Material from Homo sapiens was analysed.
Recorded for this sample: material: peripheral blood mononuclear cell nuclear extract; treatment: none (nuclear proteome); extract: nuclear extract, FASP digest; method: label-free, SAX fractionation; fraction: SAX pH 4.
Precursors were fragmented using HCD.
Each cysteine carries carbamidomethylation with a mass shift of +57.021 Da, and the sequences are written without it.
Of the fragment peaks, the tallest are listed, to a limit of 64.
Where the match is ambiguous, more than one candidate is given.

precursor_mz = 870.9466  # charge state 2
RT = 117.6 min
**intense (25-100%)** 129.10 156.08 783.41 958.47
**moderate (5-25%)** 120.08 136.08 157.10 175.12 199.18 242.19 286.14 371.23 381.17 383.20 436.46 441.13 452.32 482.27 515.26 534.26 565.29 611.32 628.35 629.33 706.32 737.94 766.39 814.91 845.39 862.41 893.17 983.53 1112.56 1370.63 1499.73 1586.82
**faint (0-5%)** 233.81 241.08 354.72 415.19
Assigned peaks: 156.08 is y1 +H, 383.20 is y3 +NL, 482.27 is y4 +V, 783.41 is y7 +PGF, 983.53 is y9 +SL, 242.19 is b2 +LK, 371.23 is b3 +E, 845.39 is b7, 958.47 is b8 +L, 766.39 is y7-17, 515.26 is PGFVN internal, 628.35 is PGFVNL internal, 120.08 is imm. F
Ranking:
1. LKEEEESLPGFVNLH	95%
Modified residues: none | Elemental formula: C78H121N19O26 | Monoisotopic mass: 1739.8730 Da | Matched intensity: 58% | Protein's organism: Homo sapiens | Observed mass: 1739.879 Da | Order taken from the database: L1-K2, P9-F11, N13-L14